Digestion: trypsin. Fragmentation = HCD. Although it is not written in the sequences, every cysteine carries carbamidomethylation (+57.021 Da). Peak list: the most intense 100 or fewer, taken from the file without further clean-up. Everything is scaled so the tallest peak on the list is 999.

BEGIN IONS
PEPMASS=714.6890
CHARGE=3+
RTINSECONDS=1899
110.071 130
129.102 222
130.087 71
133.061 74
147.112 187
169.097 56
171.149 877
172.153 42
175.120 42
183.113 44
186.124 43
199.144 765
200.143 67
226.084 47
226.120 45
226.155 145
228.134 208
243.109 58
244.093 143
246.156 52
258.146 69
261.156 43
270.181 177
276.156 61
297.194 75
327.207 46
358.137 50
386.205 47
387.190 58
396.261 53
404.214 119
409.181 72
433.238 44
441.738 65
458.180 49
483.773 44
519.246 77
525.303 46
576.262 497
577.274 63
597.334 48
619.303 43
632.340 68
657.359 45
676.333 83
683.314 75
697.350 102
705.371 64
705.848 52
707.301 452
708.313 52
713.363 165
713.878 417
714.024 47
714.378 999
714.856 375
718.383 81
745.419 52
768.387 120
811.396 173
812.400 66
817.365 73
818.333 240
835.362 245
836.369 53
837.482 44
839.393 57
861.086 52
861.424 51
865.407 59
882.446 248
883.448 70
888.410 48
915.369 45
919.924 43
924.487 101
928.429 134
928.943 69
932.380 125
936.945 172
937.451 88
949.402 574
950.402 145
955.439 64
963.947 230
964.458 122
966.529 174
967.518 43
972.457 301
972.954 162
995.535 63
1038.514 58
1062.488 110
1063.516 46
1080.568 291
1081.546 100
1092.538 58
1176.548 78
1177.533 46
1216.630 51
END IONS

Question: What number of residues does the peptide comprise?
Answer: It contains 19 residues.

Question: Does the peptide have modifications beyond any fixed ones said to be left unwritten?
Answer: No modifications to list.

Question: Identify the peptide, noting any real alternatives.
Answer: VVAPKVENENLNQMGDQEK
Probability: 99%

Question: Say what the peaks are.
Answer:
mz,ion
129.10,y_1-H2O
130.09,y_1-NH3
147.11,y_1
169.10,int AP
171.15,a_2
172.15,a_2 M+1
199.14,b_2
226.08,int EN-H2O
226.16,int PK
228.13,int NL
243.11,int NQ
244.09,int EN
258.15,y_2-H2O
270.18,b_3
276.16,y_2
297.19,int APK
358.14,int NEN
386.21,y_3-H2O
387.19,y_3-NH3
396.26,int VAPK
404.21,y_3
409.18,y_7-H2O++
483.77,b_9++
519.25,y_4
576.26,y_5
597.33,b_11++
697.35,int PKVENE
707.30,y_6
718.38,b_13++
817.37,y_7-H2O
818.33,y_7-NH3
835.36,y_7
836.37,y_7 M+1
837.48,b_8
888.41,y_15++
928.43,y_16-NH3++
932.38,y_8-NH3
936.95,y_16++
937.45,y_16++ M+1
949.40,y_8
950.40,y_8 M+1
963.95,y_17-NH3++
966.53,b_9
972.46,y_17++
972.95,y_17++ M+1
1062.49,y_9
1080.57,b_10
1176.55,y_10